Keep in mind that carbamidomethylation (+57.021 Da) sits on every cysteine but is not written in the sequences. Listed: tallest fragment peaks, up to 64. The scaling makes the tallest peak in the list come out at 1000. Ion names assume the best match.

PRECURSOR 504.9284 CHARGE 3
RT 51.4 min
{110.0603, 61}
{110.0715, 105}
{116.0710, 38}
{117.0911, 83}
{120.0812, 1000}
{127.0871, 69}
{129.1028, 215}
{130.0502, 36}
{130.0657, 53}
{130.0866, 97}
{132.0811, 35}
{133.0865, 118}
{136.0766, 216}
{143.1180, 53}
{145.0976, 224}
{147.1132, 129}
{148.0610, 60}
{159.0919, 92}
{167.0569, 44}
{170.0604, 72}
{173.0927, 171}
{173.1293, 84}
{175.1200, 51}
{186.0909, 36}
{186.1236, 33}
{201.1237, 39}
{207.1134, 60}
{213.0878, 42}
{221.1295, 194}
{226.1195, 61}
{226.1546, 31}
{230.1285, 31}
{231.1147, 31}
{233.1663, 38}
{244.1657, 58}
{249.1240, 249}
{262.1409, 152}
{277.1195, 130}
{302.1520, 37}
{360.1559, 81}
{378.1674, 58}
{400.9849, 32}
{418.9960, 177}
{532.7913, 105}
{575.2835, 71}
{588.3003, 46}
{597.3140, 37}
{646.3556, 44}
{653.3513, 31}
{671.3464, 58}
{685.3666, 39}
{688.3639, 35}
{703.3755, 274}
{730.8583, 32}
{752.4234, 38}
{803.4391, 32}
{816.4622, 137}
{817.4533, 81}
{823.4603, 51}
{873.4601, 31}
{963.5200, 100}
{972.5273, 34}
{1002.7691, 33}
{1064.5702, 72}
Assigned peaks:
147.1132  y(1)
262.1409  y(2)
646.3556  y(5)
703.3755  y(6)
816.4622  y(7)
963.5200  y(8)
1064.5702  y(9)
532.7913  y(9)^2
597.3140  y(10)^2
173.0927  b(2)
129.1028  y(1)-18
130.0866  y(1)-17
685.3666  y(6)-18
302.1520  b(3)-18
145.0976  a(2)
221.1295  internal-TF-28
231.1147  internal-TF-18
249.1240  internal-TF
277.1195  internal-FE
360.1559  internal-TFE-18
378.1674  internal-TFE
120.0812  immonium F
Hits: {"ATFETFIGIRDDK": "99%"}
Molecular formula: C68H105N17O22
Error: +0.9 ppm
Intensity explained: 59%
Bonds covered: 9 of 12
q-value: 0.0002
Measured neutral mass: 1511.763 Da

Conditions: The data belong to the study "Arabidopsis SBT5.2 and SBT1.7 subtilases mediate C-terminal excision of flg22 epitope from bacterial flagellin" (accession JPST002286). Sample details: organism: Arabidopsis thaliana; strain: Columbia; material: submerged culture medium; genotype: wild type; medium: B5 liquid medium with 1% sucrose; extract: Lys-C/trypsin digest. Proteins were cut into peptides with trypsin. Acquisition details: instrument Q Exactive, fragmentation HCD.